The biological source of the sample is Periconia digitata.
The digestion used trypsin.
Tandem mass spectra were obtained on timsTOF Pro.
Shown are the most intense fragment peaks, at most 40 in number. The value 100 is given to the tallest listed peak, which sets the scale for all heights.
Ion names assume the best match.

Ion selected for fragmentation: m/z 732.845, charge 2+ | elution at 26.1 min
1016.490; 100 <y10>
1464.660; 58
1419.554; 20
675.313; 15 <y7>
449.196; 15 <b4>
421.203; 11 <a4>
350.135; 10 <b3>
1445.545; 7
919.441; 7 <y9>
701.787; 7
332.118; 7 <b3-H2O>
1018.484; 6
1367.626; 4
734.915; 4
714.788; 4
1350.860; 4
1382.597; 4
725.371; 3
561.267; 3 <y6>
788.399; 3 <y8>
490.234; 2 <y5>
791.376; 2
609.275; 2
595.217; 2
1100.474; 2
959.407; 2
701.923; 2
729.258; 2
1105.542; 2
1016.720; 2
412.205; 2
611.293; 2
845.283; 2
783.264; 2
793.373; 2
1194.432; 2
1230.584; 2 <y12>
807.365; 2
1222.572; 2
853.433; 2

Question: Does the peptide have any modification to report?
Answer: No, none to report.

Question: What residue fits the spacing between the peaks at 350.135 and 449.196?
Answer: Spacing 99.061 -> valine (V), residue mass 99.068.

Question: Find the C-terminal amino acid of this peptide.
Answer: R, arginine.

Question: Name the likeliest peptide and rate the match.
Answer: FSDVPMINAGNGSR
ID confidence: near certain

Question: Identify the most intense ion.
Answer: The ion y10 gives the peak at m/z 1016.490; it corresponds to the last 10 residues (PMINAGNGSR), charge 1+.

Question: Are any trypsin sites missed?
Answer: None.